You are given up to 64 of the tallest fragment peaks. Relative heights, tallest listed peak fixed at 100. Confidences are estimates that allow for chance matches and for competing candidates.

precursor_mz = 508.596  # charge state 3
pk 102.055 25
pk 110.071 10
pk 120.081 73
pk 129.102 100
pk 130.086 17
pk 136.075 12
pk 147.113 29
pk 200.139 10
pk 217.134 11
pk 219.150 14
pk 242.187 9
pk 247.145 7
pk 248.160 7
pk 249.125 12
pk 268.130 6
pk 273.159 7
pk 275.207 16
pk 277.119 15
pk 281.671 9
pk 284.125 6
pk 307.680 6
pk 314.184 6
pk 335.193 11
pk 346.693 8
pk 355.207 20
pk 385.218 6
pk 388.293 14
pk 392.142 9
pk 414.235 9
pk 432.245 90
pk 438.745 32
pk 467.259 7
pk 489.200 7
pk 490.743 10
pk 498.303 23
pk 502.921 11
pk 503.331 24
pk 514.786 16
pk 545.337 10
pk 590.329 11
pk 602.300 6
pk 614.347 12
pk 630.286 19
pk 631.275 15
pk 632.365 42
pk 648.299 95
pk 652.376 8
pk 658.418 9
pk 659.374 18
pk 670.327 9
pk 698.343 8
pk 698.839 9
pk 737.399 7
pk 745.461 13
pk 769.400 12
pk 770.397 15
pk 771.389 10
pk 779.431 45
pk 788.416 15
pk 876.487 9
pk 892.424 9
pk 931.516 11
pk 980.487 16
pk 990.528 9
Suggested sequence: KFEEGGPFEDLKK
Match confidence: secure, 99%
Modifications: none
Elemental formula: C70H106N16O22
Explained intensity: 56%
Source protein: Peptidase M15B and M15C DD-carboxypeptidase VanY/endolysin (Celly_0615, F0RAQ7)
Protein positions: 151-163
Order taken from the database: F2-E4, E9-D10
Assigned peaks: Imm-E 102.06; Imm-F 120.08; y1-H2O 129.10; y1-NH3 130.09; y1 147.11; int. LK 242.19; int. FE-CO 249.13; y2 275.21; int. FE 277.12; y5-H2O 2+ 307.68; y3 388.29; y7 2+ 438.75; y8 2+ 467.26; int. PFED 489.20; prec-NH3 3+ 502.92; y5-H2O 614.35; b6-H2O 630.29; b6-NH3 631.28; y5 632.37; b6 648.30; y12 2+ 698.34; y12 2+ iso1 698.84; y6 779.43; y7 876.49; b8 892.42; y9 990.53

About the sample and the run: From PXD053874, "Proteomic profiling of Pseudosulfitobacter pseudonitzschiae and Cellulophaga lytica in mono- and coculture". The study covers Cellulophaga lytica and Pseudosulfitobacter pseudonitzschiae. Recorded for this sample: material: cells from agar colonies; medium: RMAR agar (1.2% agar). The proteins had been digested by trypsin. MS/MS on Orbitrap Exploris 480, fragmentation by HCD.